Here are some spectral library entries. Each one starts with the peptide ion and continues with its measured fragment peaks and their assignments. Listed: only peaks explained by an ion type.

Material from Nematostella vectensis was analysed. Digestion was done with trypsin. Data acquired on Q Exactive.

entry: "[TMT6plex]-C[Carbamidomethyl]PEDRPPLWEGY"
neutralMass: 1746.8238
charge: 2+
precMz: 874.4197
MZ: [112.087,136.075,159.091,182.081,230.169,239.102,288.133,308.196,316.127,362.204,390.199,498.229,532.753,597.810,616.293,623.317,690.848,731.322,755.368,783.880,861.411,870.396,887.420,967.447,1017.512,1132.536,1177.582,1194.605,1358.632]
I: [46,98,349,147,778,68,53,77,78,763,999,78,112,112,159,74,124,401,264,106,444,266,101,368,496,222,186,43,977]
annotation: ["immonium R-NH3","immonium Y","immonium W","y1","cleaved tag","y2","int(WE-CO)","int(PPL)","int(WE)","a1","b1","int(PEDR)","b7-NH3(2+)","b8(2+)","b3","int(PPLWE)","b9(2+)","b4","b10(2+)","b11(2+)","y7","b5-NH3","b5","b6-NH3","y8","y9","b8-NH3","b8","y11"]
Reliability: 0.99

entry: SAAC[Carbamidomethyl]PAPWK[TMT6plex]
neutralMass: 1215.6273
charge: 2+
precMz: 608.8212
MZ: [133.043,141.102,159.076,169.097,204.079,212.102,230.113,230.169,232.074,258.090,284.138,329.127,362.147,365.724,376.274,390.143,562.353,641.393,659.405,730.441,827.494,987.532]
I: [357,64,251,66,37,19,173,390,52,32,24,96,25,19,328,33,152,20,999,109,278,20]
annotation: ["immonium C(cam)","int(PA-CO)","b2","int(PA)","int(AC[Carbamidomethyl]-CO)","b3-H2O","b3","cleaved tag","int(AC[Carbamidomethyl])","int(C[Carbamidomethyl]P)","int(PW)","int(AC[Carbamidomethyl]P)","a4","y4(2+)","y1","b4","y2","y3-H2O","y3","y4","y5","y6"]
Reliability: 0.99

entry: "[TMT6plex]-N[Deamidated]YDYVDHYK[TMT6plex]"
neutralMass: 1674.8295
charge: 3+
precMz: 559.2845
MZ: [110.071,111.073,136.075,215.102,225.098,230.170,251.102,253.092,273.134,279.097,301.129,345.196,359.248,376.275,416.155,508.259,515.223,539.338,623.286,676.396,758.354,773.412,786.348,791.422,857.421,872.482,885.417,890.491,1000.444,1035.541,1053.554,1109.509,1137.502,1168.579,1331.641]
I: [999,23,455,18,73,260,19,119,47,29,44,410,14,425,18,61,14,723,576,428,75,62,315,222,44,20,70,44,350,25,47,29,60,18,39]
annotation: ["immonium H","immonium H isotope","immonium Y","int(VD)","int(DH-CO)","cleaved tag","int(YD-CO)","int(DH)","int(HY-CO)","int(YD)","int(HY)","b1","y1-NH3","y1","int(DHY)","b2","int(YVDH)","y2","b3","y3","a4","y4-H2O","b4","y4","a5","y5-H2O","b5","y5","b6","y6-H2O","y6","a7","b7","y7","y8"]
Reliability: 0.99

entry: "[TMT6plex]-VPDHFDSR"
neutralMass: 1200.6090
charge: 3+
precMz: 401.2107
MZ: [110.071,112.087,120.081,158.092,175.118,185.091,213.086,230.169,244.140,245.124,257.139,262.150,263.102,285.134,301.243,329.237,350.146,377.177,426.290,524.245,541.317,650.380,660.364,661.303,678.375,776.329,855.371,873.382,922.460,940.471]
I: [999,30,177,56,96,11,11,161,17,59,17,659,17,17,132,300,16,116,11,147,423,47,55,86,84,19,23,24,12,15]
annotation: ["immonium H","immonium R-NH3","immonium F","y1-NH3","y1","int(PD-CO)","int(PD)","cleaved tag","y2-H2O","y2-NH3","int(HF-CO)","y2","int(FD)","int(HF)","a1","b1","int(PDH)","y3","b2","y4","b3","a4","b4-H2O","y5","b4","y6","y7-H2O","y7","b6-H2O","b6"]
Reliability: 0.99

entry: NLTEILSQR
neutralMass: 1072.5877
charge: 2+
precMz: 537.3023
MZ: [101.071,102.055,112.087,158.092,175.119,200.139,203.102,211.107,215.138,216.097,228.134,231.097,286.150,303.176,311.171,329.181,344.181,373.181,390.208,440.213,503.293,616.376,745.418,828.455,846.465]
I: [45,69,67,100,600,960,40,94,66,37,287,114,37,33,90,55,57,63,204,43,335,336,353,58,999]
annotation: ["immonium Q","immonium E","immonium R-NH3","y1-NH3","y1","a2","int(TE-CO)","b2-NH3","int(LT)","int(SQ)","b2","int(TE)","y2-NH3","y2","b3-H2O","b3","int(LTE)","y3-NH3","y3","b4-H2O","y4","y5","y6","y7-H2O","y7"]
Reliability: 0.99